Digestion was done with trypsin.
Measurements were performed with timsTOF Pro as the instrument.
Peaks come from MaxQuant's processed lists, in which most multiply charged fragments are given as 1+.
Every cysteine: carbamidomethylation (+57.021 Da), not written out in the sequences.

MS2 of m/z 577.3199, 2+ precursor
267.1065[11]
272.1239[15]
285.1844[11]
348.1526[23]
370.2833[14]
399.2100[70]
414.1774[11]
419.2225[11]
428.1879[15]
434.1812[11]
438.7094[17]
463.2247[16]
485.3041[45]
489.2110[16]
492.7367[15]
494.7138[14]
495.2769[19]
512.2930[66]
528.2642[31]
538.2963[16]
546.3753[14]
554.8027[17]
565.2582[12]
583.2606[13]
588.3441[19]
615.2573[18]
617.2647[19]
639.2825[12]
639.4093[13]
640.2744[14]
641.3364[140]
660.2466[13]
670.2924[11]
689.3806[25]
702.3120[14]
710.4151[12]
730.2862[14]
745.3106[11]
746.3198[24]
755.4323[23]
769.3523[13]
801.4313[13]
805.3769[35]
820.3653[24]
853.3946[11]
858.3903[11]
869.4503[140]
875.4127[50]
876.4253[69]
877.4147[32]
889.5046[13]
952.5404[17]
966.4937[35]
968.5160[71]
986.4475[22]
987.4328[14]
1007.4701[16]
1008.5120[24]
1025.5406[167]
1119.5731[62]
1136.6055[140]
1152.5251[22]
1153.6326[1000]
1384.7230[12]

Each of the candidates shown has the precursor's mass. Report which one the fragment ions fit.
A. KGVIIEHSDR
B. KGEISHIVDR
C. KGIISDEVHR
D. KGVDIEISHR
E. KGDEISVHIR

It's D: KGVDIEISHR. Tally of matched b and y ions: 3 for A, 2 for B, 2 for C, 7 for D and 2 for E.

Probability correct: 99%
Explained peaks: 272.12 internal GVD, 399.21 y3, 512.29 y4, 641.34 y5, 755.43 b7, 869.45 y7, 968.52 y8, 1008.51 y9-NH3, 1025.54 y9, 1153.63 p